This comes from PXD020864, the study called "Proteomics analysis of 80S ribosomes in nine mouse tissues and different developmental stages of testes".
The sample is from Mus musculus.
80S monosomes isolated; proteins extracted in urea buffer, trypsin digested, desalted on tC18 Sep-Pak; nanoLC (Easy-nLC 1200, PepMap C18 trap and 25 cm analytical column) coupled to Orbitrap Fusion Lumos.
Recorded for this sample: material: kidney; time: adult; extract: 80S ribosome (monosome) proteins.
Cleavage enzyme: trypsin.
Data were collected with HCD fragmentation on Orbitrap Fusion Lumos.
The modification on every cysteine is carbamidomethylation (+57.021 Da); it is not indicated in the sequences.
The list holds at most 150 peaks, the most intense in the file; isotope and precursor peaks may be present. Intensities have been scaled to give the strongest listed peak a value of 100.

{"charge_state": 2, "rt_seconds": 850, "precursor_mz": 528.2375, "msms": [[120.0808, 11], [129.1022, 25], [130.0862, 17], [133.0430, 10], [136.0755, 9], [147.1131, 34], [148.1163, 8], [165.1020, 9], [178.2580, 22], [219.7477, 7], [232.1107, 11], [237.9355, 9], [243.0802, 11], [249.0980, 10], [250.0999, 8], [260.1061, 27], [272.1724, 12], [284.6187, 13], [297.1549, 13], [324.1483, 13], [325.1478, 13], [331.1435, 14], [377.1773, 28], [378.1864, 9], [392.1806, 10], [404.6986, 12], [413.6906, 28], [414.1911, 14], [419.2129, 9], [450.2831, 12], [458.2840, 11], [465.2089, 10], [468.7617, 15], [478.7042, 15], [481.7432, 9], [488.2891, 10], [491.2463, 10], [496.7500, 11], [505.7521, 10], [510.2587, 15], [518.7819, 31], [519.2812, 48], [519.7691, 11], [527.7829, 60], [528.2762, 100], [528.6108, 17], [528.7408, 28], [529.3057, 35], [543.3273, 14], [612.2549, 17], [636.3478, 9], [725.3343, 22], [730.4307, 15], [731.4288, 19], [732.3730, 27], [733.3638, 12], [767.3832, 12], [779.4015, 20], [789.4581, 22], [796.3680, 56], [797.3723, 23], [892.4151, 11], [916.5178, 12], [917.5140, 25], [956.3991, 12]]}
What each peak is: y1-H2O (129.1022) | y1-NH3 (130.0862) | imm. C(cam) (133.0430) | y1 (147.1131) | y1 13C (148.1163) | a2 (232.1107) | b2 (260.1061) | b3 (331.1435) | y3 (378.1864) | y4 (465.2089) | y8(2+) (478.7042) | y5 (612.2549) | y6 (725.3343) | y7-CH4SO (732.3730) | y7 (796.3680) | y7 13C (797.3723) | y8 (956.3991)
Assignment: VCALM(ox)SCAK (99%)
Modified residues: oxidation on M5 | Monoisotopic mass: 1054.4610 Da | Mass error: -0.5 ppm | Protein: Aldo-keto reductase family 1 member B1 (Akr1b1, P45376) | Residues: 298-306 | Species: Mus musculus | Observed mass: 1054.460 Da | Order not shown by the fragments: C7-A8